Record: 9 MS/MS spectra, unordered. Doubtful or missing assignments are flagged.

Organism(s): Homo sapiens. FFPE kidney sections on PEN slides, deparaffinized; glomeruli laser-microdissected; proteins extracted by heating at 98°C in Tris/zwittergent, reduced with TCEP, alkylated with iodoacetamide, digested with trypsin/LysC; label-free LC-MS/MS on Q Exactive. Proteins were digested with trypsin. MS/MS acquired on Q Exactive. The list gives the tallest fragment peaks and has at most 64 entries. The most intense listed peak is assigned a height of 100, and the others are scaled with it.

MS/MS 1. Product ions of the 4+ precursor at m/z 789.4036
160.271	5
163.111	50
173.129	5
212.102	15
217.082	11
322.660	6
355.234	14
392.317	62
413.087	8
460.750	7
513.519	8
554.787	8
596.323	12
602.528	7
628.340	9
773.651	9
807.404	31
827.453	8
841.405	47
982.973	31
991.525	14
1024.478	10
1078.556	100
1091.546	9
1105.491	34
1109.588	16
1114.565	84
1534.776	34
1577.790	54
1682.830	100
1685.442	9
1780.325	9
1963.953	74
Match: not identified

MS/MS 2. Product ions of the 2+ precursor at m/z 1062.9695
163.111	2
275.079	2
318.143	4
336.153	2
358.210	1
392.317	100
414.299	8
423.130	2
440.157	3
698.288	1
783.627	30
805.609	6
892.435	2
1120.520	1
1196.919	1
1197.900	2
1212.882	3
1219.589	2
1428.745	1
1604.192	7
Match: FSTMPFLFC(cam)NINNVC(cam)NF
Confidence: possible
Fragment ions:
y3 440.16
b3 336.15
y3-NH3 423.13
b3-H2O 318.14

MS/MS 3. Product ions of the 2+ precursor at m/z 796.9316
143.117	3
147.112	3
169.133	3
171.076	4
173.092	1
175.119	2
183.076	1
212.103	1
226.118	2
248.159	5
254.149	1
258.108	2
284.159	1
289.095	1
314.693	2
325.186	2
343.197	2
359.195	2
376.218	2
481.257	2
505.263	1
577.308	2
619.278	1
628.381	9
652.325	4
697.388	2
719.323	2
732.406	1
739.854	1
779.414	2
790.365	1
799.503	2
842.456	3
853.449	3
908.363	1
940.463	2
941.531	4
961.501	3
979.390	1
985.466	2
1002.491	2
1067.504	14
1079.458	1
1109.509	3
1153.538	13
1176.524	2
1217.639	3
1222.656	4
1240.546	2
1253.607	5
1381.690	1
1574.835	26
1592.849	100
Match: EAGITEK(me)VVFEQTK
Confidence: unlikely
Close rivals: EAGITE(me)KVVFEQTK, unlikely
Fragment ions, taking the likeliest candidate:
y1 147.11
y2 248.16
y3 376.22
y4 505.26
y5 652.33
y10 1222.66
y13 2+ 732.41
b3 258.11
b8 842.46
b9 941.53
b11 1217.64
y3-NH3 359.20
b2-H2O 183.08
a2 173.09
prec 1592.85

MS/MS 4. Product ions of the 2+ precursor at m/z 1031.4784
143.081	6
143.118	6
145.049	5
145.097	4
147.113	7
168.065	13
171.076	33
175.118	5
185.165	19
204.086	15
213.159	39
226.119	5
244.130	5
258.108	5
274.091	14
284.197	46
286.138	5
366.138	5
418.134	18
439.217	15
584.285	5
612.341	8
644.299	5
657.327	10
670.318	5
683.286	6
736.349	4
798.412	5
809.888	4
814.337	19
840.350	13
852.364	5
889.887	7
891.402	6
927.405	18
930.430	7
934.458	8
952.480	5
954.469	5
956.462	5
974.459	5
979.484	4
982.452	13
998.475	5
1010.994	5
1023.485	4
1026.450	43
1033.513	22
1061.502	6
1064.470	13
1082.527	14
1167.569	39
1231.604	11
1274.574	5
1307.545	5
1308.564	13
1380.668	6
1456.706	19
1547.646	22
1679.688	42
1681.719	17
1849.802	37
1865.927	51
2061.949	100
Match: VLAVN(deam)QENEHLMEDYEK
Confidence: likely
Close rivals: VLAVNQ(deam)ENEHLMEDYEK, unlikely
Protein: Alpha-actinin-4 (ACTN4, O43707)
Position in protein: 284-300
Fragment ions, taking the likeliest candidate:
y1 147.11
y3 439.22
y5 683.29
y6 814.34
y7 927.41
y8 1064.47
y10 1307.55
y13 1679.69
y13 2+ 840.35
y14 2+ 889.89
y15 1849.80
b2 213.16
b3 284.20
b9 998.48
y12-NH3 1547.65
b11-NH3 1231.60
a2 185.17
prec 2061.95
int. AVN(deam) 286.14

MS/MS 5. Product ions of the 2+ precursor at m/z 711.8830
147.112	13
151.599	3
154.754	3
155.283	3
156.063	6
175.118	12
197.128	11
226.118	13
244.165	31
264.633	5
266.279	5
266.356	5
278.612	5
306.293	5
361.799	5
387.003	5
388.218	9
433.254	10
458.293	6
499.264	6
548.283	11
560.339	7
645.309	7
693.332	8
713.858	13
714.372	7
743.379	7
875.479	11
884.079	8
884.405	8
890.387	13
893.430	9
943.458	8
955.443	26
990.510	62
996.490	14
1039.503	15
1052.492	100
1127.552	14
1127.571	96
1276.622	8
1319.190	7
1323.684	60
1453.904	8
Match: VPVHDVTDASK(fo)VK
Confidence: likely
Close rivals: VPVHDVTDAS(fo)KVK, unlikely
Protein: Filamin-A (FLNA, P21333)
Position in protein: 1440-1452
Fragment ions, taking the likeliest candidate:
y1 147.11
y5 560.34
y8 875.48
y9 990.51
y10 1127.57
y12 1323.68
b2 197.13
b4 433.25
b5 548.28

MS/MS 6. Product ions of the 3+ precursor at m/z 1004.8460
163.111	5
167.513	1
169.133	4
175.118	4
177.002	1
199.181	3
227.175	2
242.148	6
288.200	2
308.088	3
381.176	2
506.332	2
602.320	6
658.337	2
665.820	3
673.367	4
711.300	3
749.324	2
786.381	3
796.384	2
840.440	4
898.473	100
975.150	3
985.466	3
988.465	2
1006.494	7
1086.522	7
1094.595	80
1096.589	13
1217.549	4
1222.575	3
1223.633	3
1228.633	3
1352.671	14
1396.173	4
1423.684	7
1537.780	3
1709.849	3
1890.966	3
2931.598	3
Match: LLGSDGSPLMDM(ox)LQLAEEPVPQAGQELR isolated at M+2
Confidence: likely
Close rivals: LLGSDGSPLM(ox)DMLQLAEEPVPQAGQELR isolated at M+2, unlikely
Protein: Nicotinate phosphoribosyltransferase (NAPRT, Q6XQN6)
Position in protein: 426-453
Fragment ions, taking the likeliest candidate:
y1 175.12
y2 288.20
y5 602.32
y6 673.37
y8 898.47
y10 1094.60
y11 1223.63
y12 1352.67
b2 227.18
b9 840.44
b11 1086.52
a2 199.18
int. LQ 242.15

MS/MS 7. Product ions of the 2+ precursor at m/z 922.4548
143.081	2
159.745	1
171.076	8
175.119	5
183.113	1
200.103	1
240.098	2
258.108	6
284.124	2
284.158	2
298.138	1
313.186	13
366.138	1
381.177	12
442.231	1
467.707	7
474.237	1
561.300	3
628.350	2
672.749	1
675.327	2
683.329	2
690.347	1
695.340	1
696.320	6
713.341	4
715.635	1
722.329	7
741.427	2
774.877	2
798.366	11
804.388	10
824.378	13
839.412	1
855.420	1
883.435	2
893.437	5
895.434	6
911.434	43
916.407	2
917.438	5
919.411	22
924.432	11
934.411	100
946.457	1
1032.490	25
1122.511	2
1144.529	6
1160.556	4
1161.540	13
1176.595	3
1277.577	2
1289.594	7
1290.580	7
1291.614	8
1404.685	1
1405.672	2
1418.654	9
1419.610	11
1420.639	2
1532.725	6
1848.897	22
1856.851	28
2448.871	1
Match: IAQLEEQLDNETK(fo)ER
Confidence: probable
PTMs: formylation on K13
Chemical formula: C76H126N22O31
Protein: Myosin-9 (MYH9, P35579)
Position in protein: 1816-1830
Fragment ions:
y1 175.12
y4 561.30
y5 690.35
y6 804.39
y7 919.41
y8 1032.49
y9 1160.56
y10 1289.59
y11 1418.65
b3 313.19

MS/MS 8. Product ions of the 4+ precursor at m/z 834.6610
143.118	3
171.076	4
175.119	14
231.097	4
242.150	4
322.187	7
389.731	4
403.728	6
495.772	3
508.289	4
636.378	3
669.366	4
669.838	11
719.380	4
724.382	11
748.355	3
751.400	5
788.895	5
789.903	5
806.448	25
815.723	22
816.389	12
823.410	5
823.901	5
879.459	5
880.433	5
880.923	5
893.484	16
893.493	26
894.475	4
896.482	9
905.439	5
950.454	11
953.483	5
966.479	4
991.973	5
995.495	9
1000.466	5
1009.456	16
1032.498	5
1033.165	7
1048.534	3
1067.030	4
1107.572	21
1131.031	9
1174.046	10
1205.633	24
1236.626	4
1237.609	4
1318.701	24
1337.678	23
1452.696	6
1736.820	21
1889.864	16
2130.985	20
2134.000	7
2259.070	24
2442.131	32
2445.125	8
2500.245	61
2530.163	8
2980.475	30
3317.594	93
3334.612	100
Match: unknown

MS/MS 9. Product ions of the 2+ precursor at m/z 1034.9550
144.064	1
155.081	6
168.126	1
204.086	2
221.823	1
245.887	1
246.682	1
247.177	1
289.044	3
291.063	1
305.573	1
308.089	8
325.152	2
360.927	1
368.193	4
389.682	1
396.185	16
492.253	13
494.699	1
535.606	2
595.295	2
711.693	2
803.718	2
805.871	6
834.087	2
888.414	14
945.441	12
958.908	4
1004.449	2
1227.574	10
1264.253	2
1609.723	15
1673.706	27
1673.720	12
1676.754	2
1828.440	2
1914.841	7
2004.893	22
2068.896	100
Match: GPP(ox)GAP(ox)GEM(ox)GPQGPP(ox)GEP(ox)GFR
Confidence: unlikely
Fragment ions:
y4 492.25
y8 888.41
y9 945.44
y12 1227.57
y16 1673.72
y19 1914.84
b2 155.08
b4 325.15
b5 396.19
y16-CH4SO 1609.72
b18-NH3 1673.71
a5 368.19
prec 2068.90